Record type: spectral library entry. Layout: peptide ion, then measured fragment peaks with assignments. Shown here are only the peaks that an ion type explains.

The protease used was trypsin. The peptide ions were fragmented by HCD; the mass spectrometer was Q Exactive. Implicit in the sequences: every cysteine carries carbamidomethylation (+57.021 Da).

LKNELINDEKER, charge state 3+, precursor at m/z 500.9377
175.118 <55> "y1"
225.160 <14> "b2-NH3"
242.186 <22> "b2"
272.147 <16> "y4-H2O++"
304.161 <19> "y2"
357.177 <61> "internal NEL"
432.255 <39> "y3"
561.299 <44> "y4"
676.323 <28> "y5"
773.337 <18> "y6-NH3"
790.372 <100> "y6"
903.446 <59> "y7"
1016.545 <19> "y8"
Confidence in the match: 0.98